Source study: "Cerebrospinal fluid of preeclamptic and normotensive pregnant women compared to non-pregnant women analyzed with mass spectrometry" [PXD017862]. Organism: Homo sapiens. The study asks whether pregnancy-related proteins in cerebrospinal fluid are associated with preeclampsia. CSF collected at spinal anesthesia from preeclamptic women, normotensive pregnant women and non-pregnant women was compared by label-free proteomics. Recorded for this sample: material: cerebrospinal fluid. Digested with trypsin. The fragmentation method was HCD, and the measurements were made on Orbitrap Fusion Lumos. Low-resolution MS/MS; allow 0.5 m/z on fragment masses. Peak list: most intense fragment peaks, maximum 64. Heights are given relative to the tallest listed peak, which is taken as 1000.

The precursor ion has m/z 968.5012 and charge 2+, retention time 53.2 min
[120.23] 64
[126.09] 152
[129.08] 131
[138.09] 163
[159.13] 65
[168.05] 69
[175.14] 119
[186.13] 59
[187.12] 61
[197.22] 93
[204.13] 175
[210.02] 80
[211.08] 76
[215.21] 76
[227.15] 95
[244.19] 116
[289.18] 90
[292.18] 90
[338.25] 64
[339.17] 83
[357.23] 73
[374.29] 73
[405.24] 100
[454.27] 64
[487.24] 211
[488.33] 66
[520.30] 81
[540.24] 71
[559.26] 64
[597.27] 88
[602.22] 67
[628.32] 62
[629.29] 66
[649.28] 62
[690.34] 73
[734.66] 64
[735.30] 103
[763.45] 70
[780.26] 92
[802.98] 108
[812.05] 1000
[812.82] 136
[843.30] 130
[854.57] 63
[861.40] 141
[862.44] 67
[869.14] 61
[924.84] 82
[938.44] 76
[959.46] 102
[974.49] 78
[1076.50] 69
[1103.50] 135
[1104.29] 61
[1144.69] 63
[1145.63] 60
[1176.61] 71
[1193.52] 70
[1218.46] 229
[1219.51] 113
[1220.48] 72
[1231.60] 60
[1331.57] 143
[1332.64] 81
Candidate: LTVPGHLDEMQLDIQAR
Posterior probability: 99%
PTMs: none | Elemental formula: C83H138N24O27S | Mass error: -0.3 ppm | Explained intensity: 49% | Cleavages seen: 13 of 16 | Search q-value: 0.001 | Precursor neutral mass: 1934.988 Da | Residues the ladder does not order: L1-T2, Q11-L12, Q15-A16
Labelled peaks: 812.05 y14^2 | 1218.46 y10 | 487.24 y4 | 1331.57 y11 | 861.40 y15^2 | 1103.50 y9 | 843.30 y7 | 175.14 y1 | 1219.51 y10 isotope | 802.98 y14-H2O^2 | 735.30 y12^2 | 959.46 p-H2O^2 | 1332.64 y11 isotope | 974.49 y8 | 215.21 b2 | 690.34 a7 | 374.29 y3 | 357.23 y3-NH3 | 1193.52 a11 | 763.45 y13^2 | 602.22 y5 | 488.33 y4 isotope | 187.12 a2